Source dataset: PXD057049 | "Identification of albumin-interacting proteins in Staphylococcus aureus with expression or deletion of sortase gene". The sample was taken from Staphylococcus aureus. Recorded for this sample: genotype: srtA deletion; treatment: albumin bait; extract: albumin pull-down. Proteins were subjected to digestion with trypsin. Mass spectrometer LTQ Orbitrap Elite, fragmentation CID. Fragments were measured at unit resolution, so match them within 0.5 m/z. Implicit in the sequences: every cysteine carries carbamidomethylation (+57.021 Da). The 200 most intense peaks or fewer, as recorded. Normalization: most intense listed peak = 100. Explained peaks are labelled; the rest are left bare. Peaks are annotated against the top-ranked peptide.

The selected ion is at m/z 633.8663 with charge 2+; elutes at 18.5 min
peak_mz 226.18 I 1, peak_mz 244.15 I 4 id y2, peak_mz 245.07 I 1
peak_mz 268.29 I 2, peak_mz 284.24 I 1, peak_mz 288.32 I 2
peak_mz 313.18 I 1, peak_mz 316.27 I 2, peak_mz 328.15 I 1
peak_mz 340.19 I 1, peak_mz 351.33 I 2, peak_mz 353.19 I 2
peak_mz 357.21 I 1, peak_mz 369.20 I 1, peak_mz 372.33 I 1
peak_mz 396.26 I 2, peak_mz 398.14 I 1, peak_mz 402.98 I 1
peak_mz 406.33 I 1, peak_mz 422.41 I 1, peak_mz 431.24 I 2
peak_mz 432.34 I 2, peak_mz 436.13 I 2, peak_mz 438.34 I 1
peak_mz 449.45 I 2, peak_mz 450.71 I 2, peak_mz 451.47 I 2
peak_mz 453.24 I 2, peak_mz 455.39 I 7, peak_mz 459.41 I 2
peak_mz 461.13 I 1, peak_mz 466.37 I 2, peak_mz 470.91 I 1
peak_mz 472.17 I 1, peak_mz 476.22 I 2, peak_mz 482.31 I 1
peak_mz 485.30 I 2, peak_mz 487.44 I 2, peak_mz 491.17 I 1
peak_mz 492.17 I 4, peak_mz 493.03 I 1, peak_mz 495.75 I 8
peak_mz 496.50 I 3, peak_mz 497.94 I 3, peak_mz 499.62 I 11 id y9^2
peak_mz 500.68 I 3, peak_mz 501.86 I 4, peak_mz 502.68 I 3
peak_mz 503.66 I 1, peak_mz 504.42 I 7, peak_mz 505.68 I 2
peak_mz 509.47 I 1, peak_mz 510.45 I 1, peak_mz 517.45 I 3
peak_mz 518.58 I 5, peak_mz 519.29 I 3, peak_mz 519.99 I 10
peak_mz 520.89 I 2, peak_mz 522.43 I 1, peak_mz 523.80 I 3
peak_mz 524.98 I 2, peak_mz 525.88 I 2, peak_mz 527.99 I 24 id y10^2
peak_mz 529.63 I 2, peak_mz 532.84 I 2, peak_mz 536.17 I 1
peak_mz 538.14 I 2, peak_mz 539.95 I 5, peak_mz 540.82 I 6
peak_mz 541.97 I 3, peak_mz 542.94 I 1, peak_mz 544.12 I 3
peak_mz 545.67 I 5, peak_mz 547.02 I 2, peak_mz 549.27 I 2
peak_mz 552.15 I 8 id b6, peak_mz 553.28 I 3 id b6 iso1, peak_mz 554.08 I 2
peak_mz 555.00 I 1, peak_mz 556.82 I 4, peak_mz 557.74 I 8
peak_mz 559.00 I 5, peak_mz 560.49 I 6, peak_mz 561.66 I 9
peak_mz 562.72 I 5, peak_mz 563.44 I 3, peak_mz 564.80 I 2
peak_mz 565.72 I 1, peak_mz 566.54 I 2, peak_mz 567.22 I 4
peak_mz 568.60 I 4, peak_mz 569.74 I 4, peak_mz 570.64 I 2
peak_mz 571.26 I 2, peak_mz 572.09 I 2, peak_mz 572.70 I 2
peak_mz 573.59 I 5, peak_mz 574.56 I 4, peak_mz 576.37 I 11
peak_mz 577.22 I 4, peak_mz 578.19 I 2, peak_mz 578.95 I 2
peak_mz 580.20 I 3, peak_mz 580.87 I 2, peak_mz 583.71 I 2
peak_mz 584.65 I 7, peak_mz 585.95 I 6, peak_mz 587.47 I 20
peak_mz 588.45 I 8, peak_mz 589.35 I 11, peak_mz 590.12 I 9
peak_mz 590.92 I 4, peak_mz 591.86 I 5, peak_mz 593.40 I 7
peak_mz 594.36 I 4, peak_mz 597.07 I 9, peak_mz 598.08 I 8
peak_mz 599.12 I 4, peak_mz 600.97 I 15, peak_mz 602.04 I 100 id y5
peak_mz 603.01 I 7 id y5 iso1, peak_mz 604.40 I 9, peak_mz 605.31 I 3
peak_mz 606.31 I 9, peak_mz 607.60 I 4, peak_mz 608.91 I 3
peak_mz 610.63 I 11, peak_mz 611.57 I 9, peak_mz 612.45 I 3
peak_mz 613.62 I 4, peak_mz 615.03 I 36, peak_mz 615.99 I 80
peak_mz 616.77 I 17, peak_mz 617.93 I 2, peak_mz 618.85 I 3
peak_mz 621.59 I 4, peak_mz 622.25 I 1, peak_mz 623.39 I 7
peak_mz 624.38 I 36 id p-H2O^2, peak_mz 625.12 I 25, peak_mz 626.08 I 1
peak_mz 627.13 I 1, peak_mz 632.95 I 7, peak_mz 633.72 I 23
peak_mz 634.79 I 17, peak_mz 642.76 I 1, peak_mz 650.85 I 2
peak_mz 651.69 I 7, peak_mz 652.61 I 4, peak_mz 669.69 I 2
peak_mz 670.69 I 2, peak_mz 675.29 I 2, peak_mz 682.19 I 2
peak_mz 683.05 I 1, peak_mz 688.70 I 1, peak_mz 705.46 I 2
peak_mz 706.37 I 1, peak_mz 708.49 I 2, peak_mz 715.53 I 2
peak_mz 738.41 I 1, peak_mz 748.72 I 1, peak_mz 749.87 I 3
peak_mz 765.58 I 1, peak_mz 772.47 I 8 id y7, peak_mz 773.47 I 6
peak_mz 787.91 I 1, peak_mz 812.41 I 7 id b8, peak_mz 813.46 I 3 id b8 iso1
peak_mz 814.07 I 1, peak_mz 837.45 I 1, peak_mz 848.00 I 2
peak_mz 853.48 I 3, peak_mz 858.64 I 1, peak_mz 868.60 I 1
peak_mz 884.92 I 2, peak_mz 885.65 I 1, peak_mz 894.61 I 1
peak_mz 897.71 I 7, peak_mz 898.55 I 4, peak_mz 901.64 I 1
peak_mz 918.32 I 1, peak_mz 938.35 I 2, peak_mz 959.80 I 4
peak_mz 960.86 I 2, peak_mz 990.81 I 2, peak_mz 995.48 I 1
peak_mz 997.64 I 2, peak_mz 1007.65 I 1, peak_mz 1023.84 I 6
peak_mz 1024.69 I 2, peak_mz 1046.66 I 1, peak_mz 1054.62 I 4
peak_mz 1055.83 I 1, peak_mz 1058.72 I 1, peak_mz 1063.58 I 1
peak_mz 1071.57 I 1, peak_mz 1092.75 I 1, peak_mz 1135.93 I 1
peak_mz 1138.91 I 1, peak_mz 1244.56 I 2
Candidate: VLGPKGLM(+15.99)PNPK [confident, 99%]
Modifications: oxidation on M8; Elemental formula: C57H99N15O15S; Precursor mass error: +1.2 ppm; Backbone bonds with an ion: 7 of 11; Observed mass: 1265.718 Da; Order not fixed by the main ion series: V1-L2, P4-K5, P9-N10, P11-K12